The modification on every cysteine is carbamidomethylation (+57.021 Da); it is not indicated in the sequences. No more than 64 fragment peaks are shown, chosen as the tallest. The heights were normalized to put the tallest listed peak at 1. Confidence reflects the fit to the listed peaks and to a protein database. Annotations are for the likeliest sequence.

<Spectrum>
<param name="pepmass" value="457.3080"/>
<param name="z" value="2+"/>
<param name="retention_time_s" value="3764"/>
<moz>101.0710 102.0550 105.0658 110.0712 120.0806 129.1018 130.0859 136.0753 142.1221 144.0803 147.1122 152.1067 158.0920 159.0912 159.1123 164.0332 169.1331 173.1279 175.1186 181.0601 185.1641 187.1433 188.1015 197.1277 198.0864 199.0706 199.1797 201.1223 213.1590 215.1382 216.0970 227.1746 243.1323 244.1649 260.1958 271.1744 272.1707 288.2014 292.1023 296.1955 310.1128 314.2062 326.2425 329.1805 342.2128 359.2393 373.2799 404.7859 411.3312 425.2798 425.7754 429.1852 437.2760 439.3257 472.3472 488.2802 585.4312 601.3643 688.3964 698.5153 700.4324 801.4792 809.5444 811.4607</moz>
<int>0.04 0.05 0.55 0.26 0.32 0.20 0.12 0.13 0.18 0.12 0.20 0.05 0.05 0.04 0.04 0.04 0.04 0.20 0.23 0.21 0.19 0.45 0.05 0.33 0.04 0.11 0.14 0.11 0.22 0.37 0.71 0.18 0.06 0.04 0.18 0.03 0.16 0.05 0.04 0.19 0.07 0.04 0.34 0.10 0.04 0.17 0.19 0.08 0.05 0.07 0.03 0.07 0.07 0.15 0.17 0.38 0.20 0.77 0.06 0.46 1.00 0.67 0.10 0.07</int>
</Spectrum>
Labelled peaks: [(101.0710, "imm Q"), (129.1018, "y1-18"), (130.0859, "y1-17"), (147.1122, "y1"), (188.1015, "a2"), (198.0864, "b2-18"), (199.0706, "b2-17"), (216.0970, "b2"), (260.1958, "y2"), (326.2425, "int LIV"), (329.1805, "b3"), (373.2799, "y3"), (439.3257, "int LIVL"), (472.3472, "y4"), (585.4312, "y5"), (698.5153, "y6"), (809.5444, "y7-17")]
Candidates:
  SQLIVLLK, 0.99
Molecular formula: C43H80N10O11
Precursor mass error: +0.7 ppm
Matched intensity: 28%
Cleavages seen: 6 of 7
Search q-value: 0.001
From protein: H(+)/Cl(-) exchange transporter 7 (CLCN7, P51798)
Residues: 682-689
Observed mass: 912.601 Da

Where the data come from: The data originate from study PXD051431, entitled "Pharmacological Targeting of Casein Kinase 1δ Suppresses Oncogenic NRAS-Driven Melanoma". Derived from Homo sapiens. Recorded for this sample: material: cells; treatment: bait: FLAG-S-USP46; extract: tandem affinity purification (anti-FLAG then S-protein). Digestion was done with trypsin. Fragment spectra were generated by HCD and measured on Q Exactive.